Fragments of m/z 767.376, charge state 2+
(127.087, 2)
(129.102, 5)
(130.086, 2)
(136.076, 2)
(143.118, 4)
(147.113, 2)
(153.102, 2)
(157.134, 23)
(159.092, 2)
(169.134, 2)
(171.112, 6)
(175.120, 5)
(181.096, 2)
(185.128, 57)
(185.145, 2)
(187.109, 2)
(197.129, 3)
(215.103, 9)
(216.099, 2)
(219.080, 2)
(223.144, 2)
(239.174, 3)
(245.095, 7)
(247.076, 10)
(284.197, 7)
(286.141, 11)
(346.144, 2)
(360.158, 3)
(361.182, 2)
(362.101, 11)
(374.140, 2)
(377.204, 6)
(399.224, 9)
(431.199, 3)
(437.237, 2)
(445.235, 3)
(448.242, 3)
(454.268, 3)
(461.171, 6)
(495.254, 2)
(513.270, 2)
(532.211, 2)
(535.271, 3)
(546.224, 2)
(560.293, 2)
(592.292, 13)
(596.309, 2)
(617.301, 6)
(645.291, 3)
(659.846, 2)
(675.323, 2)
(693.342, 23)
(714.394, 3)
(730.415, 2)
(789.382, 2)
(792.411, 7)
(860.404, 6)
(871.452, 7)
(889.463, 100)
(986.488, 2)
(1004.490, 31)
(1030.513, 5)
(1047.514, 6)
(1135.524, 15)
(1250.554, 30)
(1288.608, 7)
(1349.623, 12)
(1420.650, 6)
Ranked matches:
* IAVDMDPVTGSATEK | confident
PTMs: none
Chemical formula: C64H108N16O25S
Calculated mass: 1532.7392 Da
Backbone bonds with an ion: 13 of 14
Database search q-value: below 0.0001
Measured neutral mass: 1532.737 Da
Order taken from the database: T13-E14
Annotated peaks:
  129.102 y1-H2O
  130.086 y1-NH3
  143.118 int(AV-CO)
  147.113 y1
  157.134 a2
  169.134 int(PV-CO)
  171.112 int(AV)
  185.128 b2
  187.109 int(VD-CO)
  197.129 int(PV)
  215.103 int(VD)
  216.099 int(GSA)
  219.080 int(DM-CO)
  247.076 int(DM)
  284.197 b3
  286.141 int(AVD)
  346.144 int(VDM)
  362.101 int(DMD)
  377.204 y3
  399.224 b4
  445.235 y9++
  448.242 y4
  461.171 int(VDMD)
  513.270 int(PVTGSA)
  535.271 y5
  592.292 y6
  617.301 a6
  645.291 b6
  675.323 y13++
  693.342 y7
  792.411 y8
  871.452 y9-H2O
  889.463 y9
  986.488 y10-H2O
  1004.490 y10
  1135.524 y11
  1250.554 y12
  1349.623 y13
  1420.650 y14

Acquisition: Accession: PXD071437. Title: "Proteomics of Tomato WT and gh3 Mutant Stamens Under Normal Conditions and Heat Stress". The specimen is from Solanum lycopersicum. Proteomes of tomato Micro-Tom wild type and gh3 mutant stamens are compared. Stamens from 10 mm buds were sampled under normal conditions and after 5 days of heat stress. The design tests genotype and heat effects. Stamens ground, lysed in SDT buffer, FASP tryptic digestion, nano-UPLC coupled to Q Exactive Plus orbitrap mass spectrometer. Sample conditions: strain: Micro-Tom; material: stamens from 10 mm floral buds. Digestion protease: trypsin.